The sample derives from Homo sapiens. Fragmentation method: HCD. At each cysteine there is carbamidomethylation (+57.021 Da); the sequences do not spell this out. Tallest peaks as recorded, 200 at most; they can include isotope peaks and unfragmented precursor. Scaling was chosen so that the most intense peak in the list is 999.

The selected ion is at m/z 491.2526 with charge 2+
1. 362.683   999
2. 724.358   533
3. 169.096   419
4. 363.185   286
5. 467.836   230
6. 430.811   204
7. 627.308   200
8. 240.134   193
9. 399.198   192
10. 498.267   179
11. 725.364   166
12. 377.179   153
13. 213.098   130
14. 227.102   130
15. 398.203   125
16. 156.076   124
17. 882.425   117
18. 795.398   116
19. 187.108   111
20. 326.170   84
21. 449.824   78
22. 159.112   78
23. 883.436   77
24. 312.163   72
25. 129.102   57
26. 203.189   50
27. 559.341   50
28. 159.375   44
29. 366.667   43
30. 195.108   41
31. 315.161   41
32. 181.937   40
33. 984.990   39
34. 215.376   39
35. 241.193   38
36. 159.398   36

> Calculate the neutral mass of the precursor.
Using (m/z − 1.00728) × 2, the mass is 980.491 Da.

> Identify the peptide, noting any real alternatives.
VSAPEVSVGH (confidence 99%)

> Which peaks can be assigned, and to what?
156.08: y1
159.11: a2
169.10: b2-H2O
187.11: b2
213.10: y2
227.10: int(PE)
240.13: b3-H2O
312.16: y3
326.17: int(PEV)
362.68: y7^2
363.19: y7^2 13C
398.20: y8^2
399.20: y4
498.27: y5
627.31: y6
724.36: y7
725.36: y7 13C
795.40: y8
882.43: y9
883.44: y9 13C

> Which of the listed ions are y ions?
y1, y2, y3, y4, y5, y6, y7, y8 and y9.